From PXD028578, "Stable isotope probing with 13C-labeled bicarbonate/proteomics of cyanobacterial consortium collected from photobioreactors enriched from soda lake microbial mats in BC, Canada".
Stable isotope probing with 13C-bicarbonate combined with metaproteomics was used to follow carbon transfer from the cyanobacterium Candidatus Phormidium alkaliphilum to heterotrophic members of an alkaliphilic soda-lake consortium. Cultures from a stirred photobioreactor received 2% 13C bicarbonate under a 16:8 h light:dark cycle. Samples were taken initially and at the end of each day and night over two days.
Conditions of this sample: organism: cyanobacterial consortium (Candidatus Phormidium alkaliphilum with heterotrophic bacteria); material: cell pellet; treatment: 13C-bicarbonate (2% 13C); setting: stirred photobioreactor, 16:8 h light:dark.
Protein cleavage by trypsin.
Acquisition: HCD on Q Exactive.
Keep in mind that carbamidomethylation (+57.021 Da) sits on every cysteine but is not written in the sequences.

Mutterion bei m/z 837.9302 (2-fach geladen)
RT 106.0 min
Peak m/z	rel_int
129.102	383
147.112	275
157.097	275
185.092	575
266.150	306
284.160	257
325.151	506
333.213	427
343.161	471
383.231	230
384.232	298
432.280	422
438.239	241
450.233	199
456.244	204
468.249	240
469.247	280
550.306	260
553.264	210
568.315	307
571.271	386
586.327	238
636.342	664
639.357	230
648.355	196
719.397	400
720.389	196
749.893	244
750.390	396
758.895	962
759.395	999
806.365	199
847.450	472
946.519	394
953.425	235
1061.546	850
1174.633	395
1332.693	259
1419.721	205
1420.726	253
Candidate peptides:
1. SAPSGTIDVQATDVSVK, probability 99%
Modified residues: none
Formula: C70H119N19O28
Share of listed intensity explained: 68%
Cleavages seen: 12 of 16
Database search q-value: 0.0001
Neutral mass: 1673.846 Da
Assigned peaks:
y_1	147.112
y_3	333.213
y_4	432.280
y_6	648.355
y_7	719.397
y_8	847.450
y_9	946.519
y_10	1061.546
y_11	1174.633
y_13	1332.693
y_14	1419.721
y_15 2+	758.895
b_4	343.161
y_1-H2O	129.102
y_15-H2O 2+	749.893
b_4-H2O	325.151
internal PS-CO	157.097
internal PS	185.092
internal IDVQ	456.244
internal PSGTID	571.271
y_15-H2O 2+ 13C	750.390
y_15 2+ 13C	759.395
y_14 13C	1420.726